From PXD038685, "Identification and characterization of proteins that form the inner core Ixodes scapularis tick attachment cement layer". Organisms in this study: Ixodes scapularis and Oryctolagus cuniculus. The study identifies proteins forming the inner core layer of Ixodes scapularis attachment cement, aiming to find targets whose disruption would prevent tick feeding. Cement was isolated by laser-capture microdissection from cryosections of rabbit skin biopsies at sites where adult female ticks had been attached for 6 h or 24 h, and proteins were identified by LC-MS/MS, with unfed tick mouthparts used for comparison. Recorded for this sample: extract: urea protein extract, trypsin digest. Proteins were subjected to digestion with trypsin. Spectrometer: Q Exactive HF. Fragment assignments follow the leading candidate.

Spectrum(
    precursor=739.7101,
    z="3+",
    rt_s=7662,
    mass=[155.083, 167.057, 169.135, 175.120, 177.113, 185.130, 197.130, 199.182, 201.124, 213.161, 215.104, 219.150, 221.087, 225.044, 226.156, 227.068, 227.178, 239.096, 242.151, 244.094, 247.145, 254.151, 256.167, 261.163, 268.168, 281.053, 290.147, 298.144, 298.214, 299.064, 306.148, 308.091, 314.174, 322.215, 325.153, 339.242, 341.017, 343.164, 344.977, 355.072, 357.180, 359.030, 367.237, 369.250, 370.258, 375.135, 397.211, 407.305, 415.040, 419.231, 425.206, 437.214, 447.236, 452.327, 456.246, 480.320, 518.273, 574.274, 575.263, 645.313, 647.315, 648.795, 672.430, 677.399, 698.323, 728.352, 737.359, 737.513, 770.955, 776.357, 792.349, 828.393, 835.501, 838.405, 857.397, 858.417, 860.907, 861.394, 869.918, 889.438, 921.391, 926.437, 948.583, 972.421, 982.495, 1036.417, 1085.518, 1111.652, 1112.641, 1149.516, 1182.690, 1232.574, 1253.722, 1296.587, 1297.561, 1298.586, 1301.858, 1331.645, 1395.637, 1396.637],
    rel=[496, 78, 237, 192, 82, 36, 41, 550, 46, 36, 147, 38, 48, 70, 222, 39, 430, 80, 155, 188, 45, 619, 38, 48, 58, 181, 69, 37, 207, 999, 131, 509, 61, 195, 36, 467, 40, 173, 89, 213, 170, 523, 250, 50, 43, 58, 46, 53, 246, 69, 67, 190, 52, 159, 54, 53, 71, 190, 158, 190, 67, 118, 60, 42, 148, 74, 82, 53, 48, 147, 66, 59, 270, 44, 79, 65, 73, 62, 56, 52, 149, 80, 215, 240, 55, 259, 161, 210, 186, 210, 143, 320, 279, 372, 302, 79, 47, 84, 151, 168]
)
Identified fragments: 155.083 (b2), 175.120 (y1), 226.156 (a3), 254.151 (b3), 290.147 (y2), 314.174 (DVV internal), 339.242 (a4), 343.164 (QDV internal), 357.180 (IQD internal), 367.237 (b4), 437.214 (y3), 452.327 (a5), 456.246 (IQDV internal), 480.320 (b5), 574.274 (y4), 575.263 (y9++), 645.313 (y5), 648.795 (y10++), 698.323 (y11++), 728.352 (y6-CH4SO), 792.349 (y6), 857.397 (y7-CH4SO), 860.907 (y14-NH3++), 921.391 (y7), 972.421 (y8-CH4SO), 982.495 (y16++), 1036.417 (y8), 1149.516 (y9), 1232.574 (y10-CH4SO), 1296.587 (y10), 1331.645 (y11-CH4SO), 1395.637 (y11), 1396.637 (y11 isotope)
Candidate sequences:
- GPVLIQDVVFLDEM(+15.99)AHFDR, probability 99%
Molecular formula: C100H153N25O30S
Monoisotopic mass: 2216.0936 Da
Share of listed intensity explained: 41%
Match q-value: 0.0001
Residues whose order the peaks leave open: G1-P2, Q6-V8
Looks chimeric with: LLAAYLYEVALLK [z=2] - 227.178 (b2), 298.214 (b3), 369.250 (b4), 672.430 (y6), 835.501 (y7), 948.583 (y8), 1111.652 (y9), 1182.690 (y10), 1253.722 (y11)